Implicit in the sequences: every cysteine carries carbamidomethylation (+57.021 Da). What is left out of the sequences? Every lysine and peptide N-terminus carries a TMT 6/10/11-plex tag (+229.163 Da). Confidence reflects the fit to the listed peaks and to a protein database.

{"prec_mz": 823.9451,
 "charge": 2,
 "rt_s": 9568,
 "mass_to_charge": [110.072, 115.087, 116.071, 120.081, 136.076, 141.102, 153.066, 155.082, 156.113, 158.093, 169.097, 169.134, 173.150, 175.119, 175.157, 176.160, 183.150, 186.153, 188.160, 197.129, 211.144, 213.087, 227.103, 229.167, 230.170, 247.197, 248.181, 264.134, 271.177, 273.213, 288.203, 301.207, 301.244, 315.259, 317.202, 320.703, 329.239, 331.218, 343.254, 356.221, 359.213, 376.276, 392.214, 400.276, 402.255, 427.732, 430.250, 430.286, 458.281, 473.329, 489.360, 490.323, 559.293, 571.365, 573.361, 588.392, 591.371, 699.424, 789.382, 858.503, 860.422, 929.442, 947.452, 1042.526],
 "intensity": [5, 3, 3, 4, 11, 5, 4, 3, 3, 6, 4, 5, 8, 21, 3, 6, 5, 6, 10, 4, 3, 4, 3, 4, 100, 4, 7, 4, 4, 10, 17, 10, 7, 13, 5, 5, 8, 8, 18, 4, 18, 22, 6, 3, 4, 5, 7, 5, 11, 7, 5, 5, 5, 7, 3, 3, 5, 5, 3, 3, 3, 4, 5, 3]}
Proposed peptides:
  AEETEASLLGEIR	99%
Modified residues: only the fixed ones | Explained intensity: 41% | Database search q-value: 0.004 | From protein: Uncharacterized protein (EHUX00137_LOCUS46142, A0A6U8L9B7) | Residues: 46-58 | Neutral mass: 1645.876 Da
Annotated peaks: 175.119 [y1+] | 288.203 [y2+] | 858.503 [y8+] | 301.207 [b1+] | 430.250 [b2+] | 559.293 [b3+] | 789.382 [b5+] | 860.422 [b6+] | 947.452 [b7+] | 158.093 [y1-NH3+] | 271.177 [y2-NH3+] | 929.442 [b7-H2O+] | 1042.526 [b8-H2O+] | 273.213 [a1+] | 402.255 [a2+] | 230.170 [whole tag]

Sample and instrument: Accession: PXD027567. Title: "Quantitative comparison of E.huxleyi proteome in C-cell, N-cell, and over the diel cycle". The material is from Emiliania huxleyi. The peptides come from proteins digested with trypsin. Note that the data were acquired on Q Exactive HF with HCD fragmentation.